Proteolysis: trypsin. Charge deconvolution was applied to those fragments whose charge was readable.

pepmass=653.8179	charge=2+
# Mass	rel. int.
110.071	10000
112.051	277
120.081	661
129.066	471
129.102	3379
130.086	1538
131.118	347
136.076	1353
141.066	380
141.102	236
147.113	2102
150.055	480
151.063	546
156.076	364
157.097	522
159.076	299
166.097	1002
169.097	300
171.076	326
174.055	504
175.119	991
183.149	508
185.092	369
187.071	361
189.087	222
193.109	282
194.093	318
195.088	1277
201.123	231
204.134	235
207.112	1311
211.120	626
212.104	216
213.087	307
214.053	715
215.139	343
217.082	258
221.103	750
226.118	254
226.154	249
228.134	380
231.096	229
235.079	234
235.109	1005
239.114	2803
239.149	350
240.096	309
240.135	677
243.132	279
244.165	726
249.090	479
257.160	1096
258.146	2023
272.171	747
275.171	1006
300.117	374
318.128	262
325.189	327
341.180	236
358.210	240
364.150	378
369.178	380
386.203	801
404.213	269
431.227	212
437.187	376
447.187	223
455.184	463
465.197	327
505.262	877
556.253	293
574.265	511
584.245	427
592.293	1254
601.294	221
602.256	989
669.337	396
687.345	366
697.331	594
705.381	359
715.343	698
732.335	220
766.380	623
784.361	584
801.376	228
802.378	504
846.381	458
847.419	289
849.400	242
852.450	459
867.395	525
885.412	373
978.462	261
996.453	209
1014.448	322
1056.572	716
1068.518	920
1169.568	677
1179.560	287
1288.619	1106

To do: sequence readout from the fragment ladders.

Precursor neutral mass is 1305.621 Da (m/z 653.8179, charge state 2+).

y series (read from the C-terminus; start 19.018, water plus a proton):
y1 147.113: +128.095 = K
y2 275.171: +128.058 = Q
y3 404.213: +129.042 = E
y4 505.262: +101.049 = T
y5 592.293: +87.031 = S
y6 705.381: +113.088 = L/I
y7 852.450: +147.069 = F
y9 1068.518: +216.068 = a gap (could be D + T, or E + S, in either order)
y10 1169.568: +101.050 = T
Whole peptide (MH+) minus the last y ion: 137.06 = H

Reading the b ions from the N-terminus, with a proton (1.007) as the start:
b2 239.114: +238.107 = a gap (could be H + T, in either order)
b4 455.184: +216.070 = a gap (could be D + T, or E + S, in either order)
b5 602.256: +147.072 = F
b6 715.343: +113.087 = L/I
b7 802.378: +87.035 = S

Sequence with mass gaps: HT[216.070]FLSTEQK. Any L could be I.

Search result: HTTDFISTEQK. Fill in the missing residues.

TD accounts for the 216.070 gap (calc. 216.075).
Calculated mass 1305.620 Da; observed 1305.621 Da.

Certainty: secure
Peak labels: imm H (110.071); y1-H2O (129.102); b2 (239.114); y1 (147.113); y2-NH3 (258.146); y1-NH3 (130.086); y5 (592.293); y2-H2O (257.160); y2 (275.171); b5 (602.256); y9 (1068.518); y4 (505.262); y3-H2O (386.203); b2-H2O (221.103); b6 (715.343); y10 (1169.568); imm F (120.081); a2 (211.120); b6-H2O (697.331); b7-H2O (784.361); a5 (574.265); b7 (802.378); b4 (455.184); y7 (852.450); b5-H2O (584.245); int TDF (364.150); int TTD-H2O (300.117); b8-H2O (885.412); a6 (687.345); y6 (705.381); int TTDF (465.197); int ST-H2O (171.076); b9-H2O (1014.448); int TE-H2O (213.087); y3 (404.213); int TTD (318.128); int TD (217.082); int IS (201.123); int TE (231.096); int ST (189.087)